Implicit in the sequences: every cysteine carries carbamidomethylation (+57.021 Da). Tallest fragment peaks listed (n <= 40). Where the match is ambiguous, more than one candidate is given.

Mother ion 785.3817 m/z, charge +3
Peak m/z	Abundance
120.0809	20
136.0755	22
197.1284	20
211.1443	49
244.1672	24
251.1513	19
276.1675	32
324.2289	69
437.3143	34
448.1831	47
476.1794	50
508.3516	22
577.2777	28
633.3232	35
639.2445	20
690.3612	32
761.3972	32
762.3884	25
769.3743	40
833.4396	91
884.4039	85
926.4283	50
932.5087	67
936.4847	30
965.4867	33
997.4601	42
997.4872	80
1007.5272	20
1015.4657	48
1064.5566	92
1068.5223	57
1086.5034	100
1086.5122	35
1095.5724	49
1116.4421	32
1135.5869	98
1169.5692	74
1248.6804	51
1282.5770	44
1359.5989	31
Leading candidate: LHPM[Oxidation]SQFSAAVTALN[Deamidated]SESTFAK (very likely, 85%)
Mods: oxidation on M4 and deamidation on N15
Precursor error: -1.2 ppm
Intensity explained: 34%
Bonds covered: 8 of 21
From protein: Citrate synthase (LOC113496076, A0A7E5VS57)
Location: 164-185
Observed mass: 2353.123 Da
Order taken from the database: L1-H2, P3-A9, S16-K22
Peaks accounted for: b10 = 1086.5034, y8 = 884.4039, y9 = 997.4872, y11 = 1169.5692, y10 = 1068.5223, b8-H2O = 926.4283, b9 = 1015.4657, b9-H2O = 997.4601, y7 = 769.3743, immonium F = 120.0809, b2 = 251.1513

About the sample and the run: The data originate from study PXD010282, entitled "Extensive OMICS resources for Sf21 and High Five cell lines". Species in the dataset: Spodoptera frugiperda and Trichoplusia ni. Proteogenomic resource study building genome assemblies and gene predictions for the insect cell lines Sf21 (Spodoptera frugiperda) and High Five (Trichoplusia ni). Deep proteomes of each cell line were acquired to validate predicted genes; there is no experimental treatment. Sample details: strain: High Five; material: cells; extract: tryptic peptides, high pH reversed-phase prefractionated; method: MaxQuant Andromeda peak list, HCD FTMS. The digestion used trypsin. The peak lists were processed by MaxQuant, which moves fragments of known charge to their 1+ m/z.